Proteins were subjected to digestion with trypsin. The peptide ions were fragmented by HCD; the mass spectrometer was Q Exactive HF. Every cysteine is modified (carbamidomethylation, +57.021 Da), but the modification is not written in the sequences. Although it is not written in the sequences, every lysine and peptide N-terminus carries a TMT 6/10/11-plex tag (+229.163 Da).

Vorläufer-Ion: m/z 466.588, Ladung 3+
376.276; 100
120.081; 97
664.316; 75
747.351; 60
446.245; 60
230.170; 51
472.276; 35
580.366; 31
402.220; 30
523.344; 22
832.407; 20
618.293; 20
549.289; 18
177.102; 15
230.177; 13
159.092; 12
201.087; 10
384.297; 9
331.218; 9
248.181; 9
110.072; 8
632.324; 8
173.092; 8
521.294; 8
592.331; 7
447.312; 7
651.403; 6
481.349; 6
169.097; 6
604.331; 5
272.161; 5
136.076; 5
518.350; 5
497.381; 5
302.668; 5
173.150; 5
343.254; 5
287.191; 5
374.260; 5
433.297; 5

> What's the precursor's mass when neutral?
That works out to 1396.742 Da: (m/z − 1.00728) × 3.

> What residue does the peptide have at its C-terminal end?
The residue is lysine (K).

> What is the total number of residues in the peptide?
8 residues.

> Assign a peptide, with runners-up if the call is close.
TDWDAGFK
Posterior probability: 0.99

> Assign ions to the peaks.
y1 376.276 | y2 523.344 | y3 580.366 | y4 651.403 | b1 331.218 | b2 446.245 | b3 632.324 | b4 747.351 | a3 604.331 | Imm-F 120.081 | Imm-W 159.092 | intact tag 230.170

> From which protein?
Nuclear cap-binding protein subunit 2 (NCBP2, P52298), residues 113 to 120.

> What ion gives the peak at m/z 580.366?
At m/z 580.366 the ion is y3, which denotes the last 3 residues (GFK), charge 1+.

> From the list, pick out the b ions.
b1, b2, b3 and b4.

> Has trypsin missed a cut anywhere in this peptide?
No missed sites.